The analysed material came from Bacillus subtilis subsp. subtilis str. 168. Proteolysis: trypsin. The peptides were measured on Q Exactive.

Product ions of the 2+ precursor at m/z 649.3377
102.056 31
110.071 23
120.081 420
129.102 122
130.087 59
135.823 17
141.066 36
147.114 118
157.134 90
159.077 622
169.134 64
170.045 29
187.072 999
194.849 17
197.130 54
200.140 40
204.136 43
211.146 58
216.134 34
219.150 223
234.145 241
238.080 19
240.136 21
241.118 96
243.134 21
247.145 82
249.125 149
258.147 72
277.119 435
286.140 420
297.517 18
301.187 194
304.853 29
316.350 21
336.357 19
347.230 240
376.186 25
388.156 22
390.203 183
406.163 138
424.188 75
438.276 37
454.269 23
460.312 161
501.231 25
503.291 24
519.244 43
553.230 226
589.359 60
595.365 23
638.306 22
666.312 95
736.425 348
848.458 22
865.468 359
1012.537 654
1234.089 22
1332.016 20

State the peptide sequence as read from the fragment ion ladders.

With a charge of 2+, the precursor at m/z 649.3377 amounts to 1296.661 Da as a neutral molecule.

The y series goes from the C-terminus, and its starting value is water plus a proton (19.018):
y1 147.114: +128.096 = K
y2 234.145: +87.031 = S
y3 347.230: +113.085 = L/I
y4 460.312: +113.082 = L/I
y5 589.359: +129.047 = E
y6 736.425: +147.066 = F
y7 865.468: +129.043 = E
y8 1012.537: +147.069 = F
What is left from the last y ion to MH+: 285.13 = a gap consistent with E + R, or V + W

b ladder, starting at 1.007 for a proton, read from the N-terminus:
b ion 187.072: +186.065 = a gap consistent with W, or A + D, or E + G
b ion 286.140: +99.068 = V

What the steps support is [186.065]VFEFELLSK; they leave the rest open. Read L as L or I.

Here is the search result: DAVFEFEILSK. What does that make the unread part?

186.065: DA, 186.064 by calculation
Peptide mass: 1296.660 Da (calculated).

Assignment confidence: firm
What each peak is:
147.114	y1
234.145	y2
347.230	y3
460.312	y4
589.359	y5
736.425	y6
865.468	y7
1012.537	y8
187.072	b2
286.140	b3
129.102	y1-H2O
130.087	y1-NH3
216.134	y2-H2O
159.077	a2
258.147	a3
219.150	internal VF-CO
243.134	internal EI
247.145	internal VF
249.125	internal FE-CO
277.119	internal FE
376.186	internal VFE
390.203	internal FEI
406.163	internal EFE
424.188	internal FEF
503.291	internal FEIL
519.244	internal EFEI
553.230	internal FEFE
102.056	immonium E
120.081	immonium F